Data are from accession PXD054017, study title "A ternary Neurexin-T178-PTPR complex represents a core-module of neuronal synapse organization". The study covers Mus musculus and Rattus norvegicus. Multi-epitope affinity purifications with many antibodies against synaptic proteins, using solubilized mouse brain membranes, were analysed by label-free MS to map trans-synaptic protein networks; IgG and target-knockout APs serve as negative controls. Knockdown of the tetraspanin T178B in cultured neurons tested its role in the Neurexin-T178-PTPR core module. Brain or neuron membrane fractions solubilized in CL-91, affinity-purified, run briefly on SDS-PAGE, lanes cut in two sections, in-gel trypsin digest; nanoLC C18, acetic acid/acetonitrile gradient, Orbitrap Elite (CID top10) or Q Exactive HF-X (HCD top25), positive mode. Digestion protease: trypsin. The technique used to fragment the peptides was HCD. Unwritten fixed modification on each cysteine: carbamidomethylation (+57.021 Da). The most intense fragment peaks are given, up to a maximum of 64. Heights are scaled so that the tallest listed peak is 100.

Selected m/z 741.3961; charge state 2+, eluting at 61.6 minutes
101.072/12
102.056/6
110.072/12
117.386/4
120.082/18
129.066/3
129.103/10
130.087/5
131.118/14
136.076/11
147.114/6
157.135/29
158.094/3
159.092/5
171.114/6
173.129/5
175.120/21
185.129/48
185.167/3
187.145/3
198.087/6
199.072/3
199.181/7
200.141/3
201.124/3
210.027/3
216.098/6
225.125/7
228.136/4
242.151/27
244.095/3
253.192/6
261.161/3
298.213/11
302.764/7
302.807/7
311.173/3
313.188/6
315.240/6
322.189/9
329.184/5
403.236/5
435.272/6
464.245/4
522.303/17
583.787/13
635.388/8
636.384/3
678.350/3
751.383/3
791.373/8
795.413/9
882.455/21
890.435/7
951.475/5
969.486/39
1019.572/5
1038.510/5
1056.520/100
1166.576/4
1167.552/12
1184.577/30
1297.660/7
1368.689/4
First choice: LALQSSSCLSLFR
Reliability: 0.99
Theoretical neutral mass: 1480.7708 Da
Annotation:
101.072/12 [immonium Q]
102.056/6 [?]
110.072/12 [?]
117.386/4 [?]
120.082/18 [immonium F]
129.066/3 [?]
129.103/10 [?]
130.087/5 [?]
131.118/14 [?]
136.076/11 [?]
147.114/6 [?]
157.135/29 [a2]
158.094/3 [y1-NH3]
159.092/5 [?]
171.114/6 [?]
173.129/5 [LS-CO internal]
175.120/21 [y1]
185.129/48 [b2]
185.167/3 [?]
187.145/3 [?]
198.087/6 [QS-H2O internal]
199.072/3 [?]
199.181/7 [?]
200.141/3 [?]
201.124/3 [LS internal]
210.027/3 [?]
216.098/6 [QS internal]
225.125/7 [?]
228.136/4 [?]
242.151/27 [LQ internal]
244.095/3 [?]
253.192/6 [?]
261.161/3 [LF internal]
298.213/11 [b3]
302.764/7 [?]
302.807/7 [?]
311.173/3 [LQS-H2O internal]
313.188/6 [ALQ internal]
315.240/6 [?]
322.189/9 [y2]
329.184/5 [LQS internal]
403.236/5 [?]
435.272/6 [y3]
464.245/4 [?]
522.303/17 [y4]
583.787/13 [y10-H2O++]
635.388/8 [y5]
636.384/3 [?]
678.350/3 [?]
751.383/3 [?]
791.373/8 [?]
795.413/9 [y6]
882.455/21 [y7]
890.435/7 [?]
951.475/5 [y8-H2O]
969.486/39 [y8]
1019.572/5 [?]
1038.510/5 [y9-H2O]
1056.520/100 [y9]
1166.576/4 [y10-H2O]
1167.552/12 [y10-NH3]
1184.577/30 [y10]
1297.660/7 [y11]
1368.689/4 [y12]